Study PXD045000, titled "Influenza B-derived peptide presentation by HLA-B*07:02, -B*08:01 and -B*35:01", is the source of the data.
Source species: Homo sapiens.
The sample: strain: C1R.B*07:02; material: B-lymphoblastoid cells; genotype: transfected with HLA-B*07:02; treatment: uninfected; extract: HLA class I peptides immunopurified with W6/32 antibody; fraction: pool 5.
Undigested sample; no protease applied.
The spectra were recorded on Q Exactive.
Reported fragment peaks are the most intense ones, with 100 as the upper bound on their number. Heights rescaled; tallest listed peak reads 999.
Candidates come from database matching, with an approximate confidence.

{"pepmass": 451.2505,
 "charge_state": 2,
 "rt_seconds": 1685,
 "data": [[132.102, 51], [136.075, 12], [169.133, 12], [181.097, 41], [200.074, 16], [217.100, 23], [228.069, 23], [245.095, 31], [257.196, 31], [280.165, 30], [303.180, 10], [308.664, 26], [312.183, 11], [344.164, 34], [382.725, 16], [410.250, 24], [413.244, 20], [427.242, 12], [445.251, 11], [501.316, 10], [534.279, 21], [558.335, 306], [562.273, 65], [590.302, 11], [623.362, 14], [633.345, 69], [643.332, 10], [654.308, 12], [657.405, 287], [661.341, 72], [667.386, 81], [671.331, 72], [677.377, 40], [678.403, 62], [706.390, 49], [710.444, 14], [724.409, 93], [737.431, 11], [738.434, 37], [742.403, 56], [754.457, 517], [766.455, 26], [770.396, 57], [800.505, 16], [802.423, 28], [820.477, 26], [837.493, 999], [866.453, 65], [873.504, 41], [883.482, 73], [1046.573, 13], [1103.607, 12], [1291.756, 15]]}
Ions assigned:
y1	132.102
y4	501.316
y5	558.335
y6	657.405
y7	754.457
b2	245.095
b3	344.164
b6	671.331
b7	770.396
y7-NH3	737.431
b2-CH4SO	181.097
b3-CH4SO	280.165
b6-NH3	654.308
a2	217.100
a6	643.332
a7	742.403
int. PVGR	410.250
int. VGRN	427.242
int. PVGRNV	623.362
What it could be:
  M(ox)PVGRNVL	firm
Modified residues: oxidation on M1
Elemental formula: C38H68N12O11S
Precursor mass error: +1.5 ppm
Matched intensity: 43%
Bonds covered: 6 of 7
Precursor neutral mass: 900.486 Da
Residues the ladder does not order: R5-N6